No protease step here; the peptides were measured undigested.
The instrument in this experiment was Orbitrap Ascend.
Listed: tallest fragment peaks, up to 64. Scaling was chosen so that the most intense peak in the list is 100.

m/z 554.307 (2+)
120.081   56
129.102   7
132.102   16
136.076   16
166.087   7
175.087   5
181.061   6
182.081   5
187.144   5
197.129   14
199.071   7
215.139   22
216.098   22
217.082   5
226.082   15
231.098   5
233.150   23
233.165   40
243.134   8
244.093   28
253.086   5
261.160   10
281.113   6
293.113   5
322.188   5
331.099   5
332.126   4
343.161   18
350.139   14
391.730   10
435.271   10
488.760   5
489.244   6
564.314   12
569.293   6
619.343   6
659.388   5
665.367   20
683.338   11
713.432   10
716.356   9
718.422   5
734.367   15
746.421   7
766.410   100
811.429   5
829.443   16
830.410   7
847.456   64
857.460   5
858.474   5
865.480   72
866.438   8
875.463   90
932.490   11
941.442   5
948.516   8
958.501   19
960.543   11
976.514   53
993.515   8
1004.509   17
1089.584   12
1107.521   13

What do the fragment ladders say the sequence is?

The 2+ precursor ion, m/z 554.307, has neutral mass 1106.599 Da.

y ions read from the C-terminal end; the starting point is water plus a proton (19.018):
y1 132.102: +113.084 = L/I
y2 233.150: +101.048 = T
y? 734.367: +501.217 = a gap, left open
y? 847.456: +113.089 = L/I
y? 960.543: +113.087 = L/I
Delta (MH+ - last y): 147.06 = F

In the b series, reading runs from the N-terminus and begins at a proton (1.007):
b2 261.160: +260.153 = a gap consistent with F + L/I
b? 659.388: +398.228 = a gap, left open
b? 746.421: +87.033 = S
b? 875.463: +129.042 = E
b? 976.514: +101.051 = T
Taking water and the last b ion from MH+ leaves 113.08 = L/I

Between the cleavages of b 659.388 and y 734.367, by the precursor mass: 285.14 = a gap consistent with E + R, or V + W

These singly charged ions give only part of the sequence: FLL[285.14 Da]SETL. Read L as L or I.

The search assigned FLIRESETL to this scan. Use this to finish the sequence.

285.14 = RE (calculated 285.144)
The peptide's calculated mass is 1106.597 Da.

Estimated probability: 0.99
Fragment matches: 120.081 [Imm-F], 132.102 [y1], 199.071 [int(ES-H2O)], 215.139 [y2-H2O], 217.082 [int(ES)], 231.098 [int(ET)], 233.150 [y2], 233.165 [a2], 261.160 [b2], 488.760 [b8(2+)], 659.388 [b5], 716.356 [y6-H2O], 718.422 [a6], 734.367 [y6], 746.421 [b6], 829.443 [y7-H2O], 847.456 [y7], 857.460 [b7-H2O], 875.463 [b7], 948.516 [a8], 958.501 [b8-H2O], 960.543 [y8], 976.514 [b8]
Another precursor seems to contribute: NEVTTEIRF, charge 2, m/z 554.79; its peaks: 166.087 [y1], 244.093 [b2], 322.188 [y2], 343.161 [b3], 435.271 [y3], 564.314 [y4], 665.367 [y5], 766.410 [y6], 865.480 [y7]